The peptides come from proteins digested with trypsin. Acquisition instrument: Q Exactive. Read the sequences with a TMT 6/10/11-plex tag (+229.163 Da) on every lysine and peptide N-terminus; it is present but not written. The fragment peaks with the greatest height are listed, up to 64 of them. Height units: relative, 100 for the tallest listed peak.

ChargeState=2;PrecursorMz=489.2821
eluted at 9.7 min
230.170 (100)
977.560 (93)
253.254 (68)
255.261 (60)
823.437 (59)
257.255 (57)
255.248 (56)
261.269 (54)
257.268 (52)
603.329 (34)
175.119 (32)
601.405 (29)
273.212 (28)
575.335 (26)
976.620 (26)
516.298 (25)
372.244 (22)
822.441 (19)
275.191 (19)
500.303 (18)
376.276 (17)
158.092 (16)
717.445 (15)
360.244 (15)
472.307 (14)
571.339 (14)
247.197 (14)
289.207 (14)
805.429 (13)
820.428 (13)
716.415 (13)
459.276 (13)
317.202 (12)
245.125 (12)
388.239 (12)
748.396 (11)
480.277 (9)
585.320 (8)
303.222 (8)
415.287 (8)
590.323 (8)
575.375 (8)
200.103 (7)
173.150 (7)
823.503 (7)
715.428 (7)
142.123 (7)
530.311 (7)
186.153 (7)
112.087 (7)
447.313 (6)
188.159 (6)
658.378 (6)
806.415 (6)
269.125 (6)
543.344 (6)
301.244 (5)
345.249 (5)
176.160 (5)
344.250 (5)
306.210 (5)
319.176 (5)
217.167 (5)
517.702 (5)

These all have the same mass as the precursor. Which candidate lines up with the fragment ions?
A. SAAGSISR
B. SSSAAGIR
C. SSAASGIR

A

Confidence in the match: secure, 99%
Explained peaks:
| m/z | ion |
|---|---|
| 112.087 | immonium R-NH3 |
| 158.092 | y1-NH3 |
| 175.119 | y1 |
| 230.170 | cleaved tag |
| 245.125 | y2-NH3 |
| 289.207 | a1 |
| 317.202 | b1 |
| 360.244 | a2 |
| 388.239 | b2 |
| 459.276 | b3 |
| 480.277 | precursor-H2O++ |
| 516.298 | b4 |
| 575.335 | a5 |
| 585.320 | b5-H2O |
| 590.323 | y6 |
| 603.329 | b5 |
| 716.415 | b6 |
| 977.560 | precursor |